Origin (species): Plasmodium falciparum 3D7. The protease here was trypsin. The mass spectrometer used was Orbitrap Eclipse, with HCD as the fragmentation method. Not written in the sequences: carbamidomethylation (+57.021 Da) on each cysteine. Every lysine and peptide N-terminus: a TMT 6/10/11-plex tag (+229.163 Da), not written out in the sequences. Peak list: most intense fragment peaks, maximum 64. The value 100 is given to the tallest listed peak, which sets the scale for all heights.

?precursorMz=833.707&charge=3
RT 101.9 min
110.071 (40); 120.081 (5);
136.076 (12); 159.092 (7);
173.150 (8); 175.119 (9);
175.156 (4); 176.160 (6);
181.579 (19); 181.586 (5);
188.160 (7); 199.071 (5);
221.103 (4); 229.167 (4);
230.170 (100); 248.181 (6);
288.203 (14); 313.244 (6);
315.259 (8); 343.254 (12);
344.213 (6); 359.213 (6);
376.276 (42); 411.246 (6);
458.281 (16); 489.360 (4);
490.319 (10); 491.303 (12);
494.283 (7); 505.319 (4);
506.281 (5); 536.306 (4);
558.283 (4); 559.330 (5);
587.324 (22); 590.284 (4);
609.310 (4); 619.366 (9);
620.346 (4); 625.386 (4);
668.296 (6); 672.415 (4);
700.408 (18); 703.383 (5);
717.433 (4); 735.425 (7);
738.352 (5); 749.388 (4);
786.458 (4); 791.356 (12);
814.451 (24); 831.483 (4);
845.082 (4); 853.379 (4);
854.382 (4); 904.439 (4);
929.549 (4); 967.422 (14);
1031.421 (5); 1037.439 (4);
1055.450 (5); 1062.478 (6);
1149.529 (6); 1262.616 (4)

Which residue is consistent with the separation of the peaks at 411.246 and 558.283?
The spacing of 147.037 matches methionine (M) with oxidation, whose residue mass is 147.035.

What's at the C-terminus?
Arginine (R)

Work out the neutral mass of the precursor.
M = (m/z − 1.00728) × 3 = 2498.099 Da.

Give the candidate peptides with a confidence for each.
IDELNM[+15.9949]NLS[+79.9663]INDEDM[+15.9949]HVR (0.99)

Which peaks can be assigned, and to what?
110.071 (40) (imm H); 120.081 (5) (unknown);
136.076 (12) (unknown); 159.092 (7) (unknown);
173.150 (8) (unknown); 175.119 (9) (y1+);
175.156 (4) (unknown); 176.160 (6) (unknown);
181.579 (19) (unknown); 181.586 (5) (unknown);
188.160 (7) (unknown); 199.071 (5) (unknown);
221.103 (4) (unknown); 229.167 (4) (unknown);
230.170 (100) (whole tag); 248.181 (6) (unknown);
288.203 (14) (unknown); 313.244 (6) (unknown);
315.259 (8) (a1+); 343.254 (12) (b1+);
344.213 (6) (unknown); 359.213 (6) (unknown);
376.276 (42) (unknown); 411.246 (6) (y3+);
458.281 (16) (b2+); 489.360 (4) (unknown);
490.319 (10) (unknown); 491.303 (12) (unknown);
494.283 (7) (y4-CH4SO+); 505.319 (4) (unknown);
506.281 (5) (unknown); 536.306 (4) (unknown);
558.283 (4) (y4+); 559.330 (5) (a3+);
587.324 (22) (b3+); 590.284 (4) (unknown);
609.310 (4) (y5-CH4SO+); 619.366 (9) (unknown);
620.346 (4) (unknown); 625.386 (4) (unknown);
668.296 (6) (unknown); 672.415 (4) (a4+);
700.408 (18) (b4+); 703.383 (5) (unknown);
717.433 (4) (unknown); 735.425 (7) (unknown);
738.352 (5) (y6-CH4SO+); 749.388 (4) (unknown);
786.458 (4) (a5+); 791.356 (12) (unknown);
814.451 (24) (b5+); 831.483 (4) (unknown);
845.082 (4) (unknown); 853.379 (4) (y7-CH4SO+);
854.382 (4) (y7-CH4SO+ M+1); 904.439 (4) (unknown);
929.549 (4) (unknown); 967.422 (14) (y8-CH4SO+);
1031.421 (5) (y8+); 1037.439 (4) (unknown);
1055.450 (5) (unknown); 1062.478 (6) (unknown);
1149.529 (6) (unknown); 1262.616 (4) (unknown)

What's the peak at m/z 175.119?
What appears at m/z 175.119 is y1+, namely the last residue (R), charge 1+.

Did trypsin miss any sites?
Missed cleavages: none.